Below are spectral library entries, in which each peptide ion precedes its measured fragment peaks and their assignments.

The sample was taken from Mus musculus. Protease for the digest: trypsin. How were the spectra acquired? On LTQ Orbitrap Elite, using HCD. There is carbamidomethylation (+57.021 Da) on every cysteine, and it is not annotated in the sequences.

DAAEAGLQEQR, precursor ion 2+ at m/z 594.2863
112.05,4.9;
125.55,2.2;
129.10,8.6;
129.44,2.4;
136.06,3.5;
141.10,2.6;
152.06,3.2;
159.08,22.5 = a2;
173.09,4.4 = internal-AE-CO;
175.12,8.4 = y1;
181.55,26.4;
187.07,50.6 = b2;
201.09,31.1 = internal-AE;
213.09,9.5;
221.08,4.5;
234.14,6.6;
239.09,6.3;
240.10,6.7 = b3-H2O;
244.17,3.1;
258.11,45.8 = b3;
272.12,18.7 = internal-AAE;
285.01,3.2;
298.10,3.3;
299.06,6.7;
300.06,4.0;
303.18,15.0 = y2;
316.11,4.5;
329.15,4.0 = internal-AEAG;
333.04,3.7;
355.07,42.0;
356.07,56.9;
359.16,6.7 = a4;
369.14,7.6 = b4-H2O;
387.15,27.1 = b4;
388.15,4.6;
401.21,10.4 = y7^2;
413.16,4.0;
430.20,3.3 = a5;
432.22,20.4 = y3;
440.18,3.7 = b5-H2O;
458.19,13.8 = b5;
483.25,5.6;
501.26,11.2 = y9^2;
515.21,8.8 = b6;
517.92,4.7;
560.28,39.1 = y4;
584.79,11.2;
628.30,4.5 = b7;
673.36,20.5 = y5;
713.36,3.6 = y6-NH3;
730.38,100.0 = y6;
784.40,3.8 = y7-NH3;
801.42,90.5 = y7;
801.56,2.3;
913.44,6.5 = y8-NH3;
930.46,37.3 = y8;
1001.50,12.6 = y9
Confidence in the match: near certain, 99%